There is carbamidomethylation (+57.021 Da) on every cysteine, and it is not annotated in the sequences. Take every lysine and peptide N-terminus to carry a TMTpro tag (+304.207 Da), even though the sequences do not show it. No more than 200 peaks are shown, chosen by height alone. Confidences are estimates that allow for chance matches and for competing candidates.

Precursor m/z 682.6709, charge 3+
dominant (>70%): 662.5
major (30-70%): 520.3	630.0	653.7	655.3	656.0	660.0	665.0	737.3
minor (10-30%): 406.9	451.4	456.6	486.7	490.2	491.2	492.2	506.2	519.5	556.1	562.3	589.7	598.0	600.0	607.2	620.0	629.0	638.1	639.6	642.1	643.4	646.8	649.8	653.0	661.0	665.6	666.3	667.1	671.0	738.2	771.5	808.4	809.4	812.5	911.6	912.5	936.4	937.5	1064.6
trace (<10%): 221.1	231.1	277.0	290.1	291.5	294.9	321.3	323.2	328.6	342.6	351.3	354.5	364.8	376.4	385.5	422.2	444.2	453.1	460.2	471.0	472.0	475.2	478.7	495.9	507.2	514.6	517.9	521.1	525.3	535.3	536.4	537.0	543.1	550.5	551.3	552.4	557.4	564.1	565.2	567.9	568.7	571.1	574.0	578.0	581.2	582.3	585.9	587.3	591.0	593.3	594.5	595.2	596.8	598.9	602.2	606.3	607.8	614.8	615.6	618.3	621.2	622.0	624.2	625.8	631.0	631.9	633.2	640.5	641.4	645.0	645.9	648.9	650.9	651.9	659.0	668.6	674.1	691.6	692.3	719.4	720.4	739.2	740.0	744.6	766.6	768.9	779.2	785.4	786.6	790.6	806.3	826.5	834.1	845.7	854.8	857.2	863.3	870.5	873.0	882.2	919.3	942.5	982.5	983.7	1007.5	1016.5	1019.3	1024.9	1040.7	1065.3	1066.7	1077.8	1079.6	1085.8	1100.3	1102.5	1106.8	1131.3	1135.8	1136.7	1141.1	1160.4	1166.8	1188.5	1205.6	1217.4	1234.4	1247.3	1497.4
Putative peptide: AGGPPQVAGAQAACSEDR (prob. 90%)
Chemical formula: C77[13C]7H137N25[15N]2O30S
Calculated monoisotopic mass: 2044.9921 Da
Share of listed intensity explained: 20%
Protein match: Centromere protein H (CENPH, Q9H3R5)
Protein positions: 22-39
Taxon: Homo sapiens
Measured neutral mass: 2044.991 Da
Order taken from the database: A1-G3, P5-Q6, S15-E16, D17-R18
Peak assignments: 290.1 -> y2+ | 490.2 -> b3+ | 506.2 -> y4+ | 507.2 -> y4+ M+1 | 520.3 -> b9++ | 556.1 -> b10++ | 587.3 -> b4+ | 620.0 -> b11++ | 655.3 -> b12++ | 666.3 -> y5+ | 737.3 -> y6+ | 738.2 -> y6+ M+1 | 808.4 -> y7+ | 812.5 -> b6+ | 911.6 -> b7+ | 912.5 -> b7+ M+1 | 936.4 -> y8+ | 1007.5 -> y9+ | 1064.6 -> y10+

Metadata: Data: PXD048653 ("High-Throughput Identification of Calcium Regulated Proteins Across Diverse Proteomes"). The biological source of the sample is Homo sapiens. The sample: strain: HEK293T; material: cell lysate, soluble fraction after heating; treatment: thermal gradient 42-62 °C (PISA); fraction: 3. Proteolytic enzyme: trypsin. The mass spectrometer used was Orbitrap Eclipse, with CID as the fragmentation method. Fragment m/z values are accurate only to about 0.5.